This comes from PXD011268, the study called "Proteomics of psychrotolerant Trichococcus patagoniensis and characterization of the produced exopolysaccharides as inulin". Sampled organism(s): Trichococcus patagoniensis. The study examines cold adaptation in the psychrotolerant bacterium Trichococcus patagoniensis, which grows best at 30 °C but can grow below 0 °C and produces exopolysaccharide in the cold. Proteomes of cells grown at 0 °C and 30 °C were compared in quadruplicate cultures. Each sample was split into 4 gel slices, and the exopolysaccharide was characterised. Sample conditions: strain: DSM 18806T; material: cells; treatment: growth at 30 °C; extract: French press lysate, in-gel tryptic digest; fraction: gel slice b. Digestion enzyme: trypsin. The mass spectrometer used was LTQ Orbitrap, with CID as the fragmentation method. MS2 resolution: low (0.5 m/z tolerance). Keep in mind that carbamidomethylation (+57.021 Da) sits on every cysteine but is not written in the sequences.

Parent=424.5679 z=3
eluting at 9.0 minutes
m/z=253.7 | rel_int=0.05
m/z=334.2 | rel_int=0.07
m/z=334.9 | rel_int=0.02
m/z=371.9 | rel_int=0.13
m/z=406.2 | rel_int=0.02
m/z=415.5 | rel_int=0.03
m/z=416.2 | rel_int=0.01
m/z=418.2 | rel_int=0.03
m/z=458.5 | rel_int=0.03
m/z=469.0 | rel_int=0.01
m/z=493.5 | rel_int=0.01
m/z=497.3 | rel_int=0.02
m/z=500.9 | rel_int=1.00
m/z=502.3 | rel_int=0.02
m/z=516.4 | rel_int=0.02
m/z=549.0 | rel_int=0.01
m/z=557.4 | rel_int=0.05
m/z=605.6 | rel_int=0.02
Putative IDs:
- ASIPEM(+15.99)PAKRR (strong, 90%)
Formula: C53H94N18O16S
Calculated mass: 1270.6816 Da
Precursor error: +0.2 ppm
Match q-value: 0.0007
From protein: Aspartyl/glutamyl-tRNA(Asn/Gln) amidotransferase subunit B (gatB, A0A2T5IMB8)
Measured neutral mass: 1270.682 Da
Order not shown by the fragments: A1-S2, P4-P7, A8-R11
Interpreted peaks: 500.9 -> y8^2 | 334.2 -> y8^3 | 557.4 -> y9^2 | 371.9 -> b7^2